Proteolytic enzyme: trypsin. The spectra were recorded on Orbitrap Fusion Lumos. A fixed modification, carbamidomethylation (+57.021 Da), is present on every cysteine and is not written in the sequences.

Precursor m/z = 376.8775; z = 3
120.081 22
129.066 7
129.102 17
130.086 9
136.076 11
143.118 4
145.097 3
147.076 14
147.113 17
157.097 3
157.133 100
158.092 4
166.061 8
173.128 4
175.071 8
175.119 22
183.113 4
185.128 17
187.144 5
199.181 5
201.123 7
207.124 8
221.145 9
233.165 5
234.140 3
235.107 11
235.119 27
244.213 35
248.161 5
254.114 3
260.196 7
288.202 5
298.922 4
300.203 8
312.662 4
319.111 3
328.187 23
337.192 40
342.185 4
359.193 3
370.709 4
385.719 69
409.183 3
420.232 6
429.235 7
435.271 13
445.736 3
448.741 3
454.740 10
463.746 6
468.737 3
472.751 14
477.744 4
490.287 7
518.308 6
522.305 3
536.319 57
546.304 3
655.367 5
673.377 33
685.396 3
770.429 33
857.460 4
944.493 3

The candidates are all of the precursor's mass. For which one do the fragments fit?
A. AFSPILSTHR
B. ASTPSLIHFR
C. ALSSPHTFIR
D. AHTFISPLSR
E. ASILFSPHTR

Candidate C, ALSSPHTFIR. In terms of matched b and y ions, the counts are 1 for A, 1 for B, 14 for C, 1 for D and 3 for E.

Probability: 0.99
Peak assignments: y1 (175.119); y2 (288.202); y3 (435.271); y4 (536.319); y5 (673.377); y5++ (337.192); y6 (770.429); y6++ (385.719); y7 (857.460); y7++ (429.235); y8 (944.493); y8++ (472.751); b2 (185.128); b4 (359.193); y1-NH3 (158.092); y4-H2O (518.308); y5-H2O (655.367); y5-H2O++ (328.187); y7-H2O++ (420.232); y8-H2O++ (463.746); a2 (157.133); internal SS-CO (147.076); internal LS-CO (173.128); internal SS (175.071); internal LS-H2O (183.113); internal LS (201.123); internal PH-CO (207.124); internal PH (235.119); internal SSPH (409.183); imm. F (120.081)